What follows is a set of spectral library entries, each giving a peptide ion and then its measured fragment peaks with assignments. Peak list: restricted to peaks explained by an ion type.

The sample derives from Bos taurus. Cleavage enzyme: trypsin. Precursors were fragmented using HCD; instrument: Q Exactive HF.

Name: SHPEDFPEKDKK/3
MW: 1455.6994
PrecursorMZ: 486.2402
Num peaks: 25
110.071 181 immonium H
120.081 139 immonium F
129.102 279 y1-H2O
130.085 89 y1-NH3
147.113 153 y1
197.104 297 a2
199.107 220 int(PE-CO)
207.089 71 b2-H2O
225.098 999 b2
227.102 191 int(PE)
275.208 215 y2
342.129 360 int(PED)
355.195 67 int(PEK)
372.716 129 y6++
470.223 126 int(PEKD)
489.195 108 int(PEDF)
566.217 156 b5
598.319 66 int(PEKDK)
607.803 57 y10-H2O++
616.810 199 y10++
713.290 88 b6
744.423 315 y6
891.497 86 y7
1006.507 147 y8
1135.565 104 y9
Confidence: 0.99

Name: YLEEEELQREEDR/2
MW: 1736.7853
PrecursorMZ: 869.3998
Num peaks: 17
136.075 149 immonium Y
175.118 999 y1
249.159 431 a2
277.156 173 b2
290.147 379 y2
473.242 133 y7++
537.764 134 y8++
548.228 172 y4
602.277 153 y9++
666.804 254 y10++
687.303 115 y5-NH3
815.375 131 y6-NH3
860.399 547 precursor-H2O++
860.890 451 precursor-NH3++
1444.610 158 y11-NH3
1448.660 292 b11
1563.685 484 b12
Confidence: 0.99